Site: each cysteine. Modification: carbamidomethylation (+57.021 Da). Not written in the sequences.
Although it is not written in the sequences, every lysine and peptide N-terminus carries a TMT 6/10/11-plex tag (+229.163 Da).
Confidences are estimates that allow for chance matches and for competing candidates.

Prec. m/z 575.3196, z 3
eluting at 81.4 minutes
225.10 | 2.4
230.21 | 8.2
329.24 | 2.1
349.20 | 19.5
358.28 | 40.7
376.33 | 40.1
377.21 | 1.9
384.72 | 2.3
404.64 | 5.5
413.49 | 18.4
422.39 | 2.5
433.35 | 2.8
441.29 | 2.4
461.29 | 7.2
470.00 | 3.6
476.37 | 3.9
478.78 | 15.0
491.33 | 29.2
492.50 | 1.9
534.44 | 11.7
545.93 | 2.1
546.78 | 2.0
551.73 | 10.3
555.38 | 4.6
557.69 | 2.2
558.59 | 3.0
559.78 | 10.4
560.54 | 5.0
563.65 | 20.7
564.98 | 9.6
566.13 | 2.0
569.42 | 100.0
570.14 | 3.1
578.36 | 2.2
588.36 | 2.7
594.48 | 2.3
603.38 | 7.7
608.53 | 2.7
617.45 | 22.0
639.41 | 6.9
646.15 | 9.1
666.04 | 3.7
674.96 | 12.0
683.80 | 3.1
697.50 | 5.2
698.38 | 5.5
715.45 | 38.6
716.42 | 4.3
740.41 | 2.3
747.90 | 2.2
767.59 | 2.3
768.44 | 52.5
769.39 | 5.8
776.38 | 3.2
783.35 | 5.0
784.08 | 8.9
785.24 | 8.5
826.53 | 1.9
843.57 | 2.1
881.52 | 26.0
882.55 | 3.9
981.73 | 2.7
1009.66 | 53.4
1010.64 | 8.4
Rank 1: VFYELQHSDK - confident, 99%
Formula: C74[13C]8H124N16[15N]2O22
Share of listed intensity explained: 74%
Bonds covered: 9 of 9
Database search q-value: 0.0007
Organism: Homo sapiens
Peak labels: 376.33 -> y1; 491.33 -> y2; 578.36 -> y3; 715.45 -> y4; 843.57 -> y5; 422.39 -> y5 2+; 478.78 -> y6 2+; 329.24 -> b1; 476.37 -> b2; 639.41 -> b3; 768.44 -> b4; 881.52 -> b5; 441.29 -> b5 2+; 1009.66 -> b6; 617.45 -> b8 2+; 674.96 -> b9 2+; 697.50 -> y4-H2O; 413.49 -> y5-H2O 2+; 534.44 -> y7-H2O 2+; 564.98 -> b7-H2O 2+; 740.41 -> a4; 358.28 -> y1-H2O or y4 2+; 569.42 -> prec-H2O 3+; 377.21 -> y1 iso1; 492.50 -> y2 iso1; 716.42 -> y4 iso1; 769.39 -> b4 iso1; 882.55 -> b5 iso1; 1010.64 -> b6 iso1

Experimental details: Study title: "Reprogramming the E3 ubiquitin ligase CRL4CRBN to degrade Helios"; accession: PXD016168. Sample from Homo sapiens. Recorded for this sample: run type: fraction series; strain: Jurkat; material: cells; health: T-cell acute lymphoblastic leukemia cell line; time: 4 hours; tmt channels: vehicle (DMSO) x3, ALV1 1 µM, ALV2 1 µM; fraction: 15. Proteins were subjected to digestion with trypsin. The fragmentation method was CID, and the measurements were made on Orbitrap Fusion Lumos. Expect fragment mass errors of up to 0.5 m/z.